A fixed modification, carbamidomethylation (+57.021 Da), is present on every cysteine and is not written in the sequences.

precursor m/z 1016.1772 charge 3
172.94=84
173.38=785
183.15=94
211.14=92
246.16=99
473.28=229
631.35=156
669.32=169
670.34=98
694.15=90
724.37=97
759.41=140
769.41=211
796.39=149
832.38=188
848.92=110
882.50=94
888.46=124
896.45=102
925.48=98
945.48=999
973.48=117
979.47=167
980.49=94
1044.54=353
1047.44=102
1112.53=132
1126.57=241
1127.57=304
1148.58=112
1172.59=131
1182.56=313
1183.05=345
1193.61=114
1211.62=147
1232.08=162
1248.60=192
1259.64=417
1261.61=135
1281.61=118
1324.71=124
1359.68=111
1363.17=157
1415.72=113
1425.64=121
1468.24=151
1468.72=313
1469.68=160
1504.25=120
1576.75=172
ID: TTIDPQIIDDVIFGCVSQVGEQSANIAR [almost certain]
Elemental formula: C130H212N36O46S
Calculated mass: 3045.5077 Da
Precursor error: +0.7 ppm
Explained intensity: 38%
Bonds covered: 14 of 27
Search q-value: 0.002
Species: Ferrimicrobium acidiphilum
Precursor neutral mass: 3045.510 Da
Fragment matches:
945.48  y9
1259.64  y12
1044.54  y10
473.28  y4
769.41  b7
631.35  y6
1211.62  b11
759.41  y7
1112.53  b10
1172.59  y11
888.46  y8
1324.71  b12
1193.61  b11-H2O
246.16  y2
882.50  b8
980.49  b9-NH3

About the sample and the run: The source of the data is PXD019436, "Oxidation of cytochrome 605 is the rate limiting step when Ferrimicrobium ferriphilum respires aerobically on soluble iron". The biological source of the sample is Ferrimicrobium acidiphilum DSM 19497. Sample conditions: strain: DSM 19497; material: cells. The peptides result from digestion with trypsin. Fragmentation by HCD; spectra measured on Orbitrap Fusion.